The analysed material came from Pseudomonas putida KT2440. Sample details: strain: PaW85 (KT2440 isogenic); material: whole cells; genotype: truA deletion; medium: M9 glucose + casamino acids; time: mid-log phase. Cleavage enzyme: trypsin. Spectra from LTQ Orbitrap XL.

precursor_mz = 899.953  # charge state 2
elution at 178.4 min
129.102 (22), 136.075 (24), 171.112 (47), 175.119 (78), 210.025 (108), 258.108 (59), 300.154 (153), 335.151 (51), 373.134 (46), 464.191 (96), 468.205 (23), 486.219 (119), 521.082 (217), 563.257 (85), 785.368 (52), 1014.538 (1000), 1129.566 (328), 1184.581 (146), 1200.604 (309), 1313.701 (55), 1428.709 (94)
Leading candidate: LGEADLADPQLLVEC(+57.02)R
ID confidence: high, 99%
Chemical formula: C76H127N21O27S
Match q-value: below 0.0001
Neutral mass: 1797.891 Da
Stretches of unproven order: L1-G2, P9-L12
Ions assigned:
- b(2), 171.112
- y(1), 175.119
- int(GEA), 258.108
- b(3), 300.154
- y(2), 335.151
- int(GEAD), 373.134
- y(3), 464.191
- b(5)-H2O, 468.205
- b(5), 486.219
- y(4), 563.257
- b(8), 785.368
- y(8), 1014.538
- y(9), 1129.566
- y(10), 1200.604
- y(11), 1313.701
- y(12), 1428.709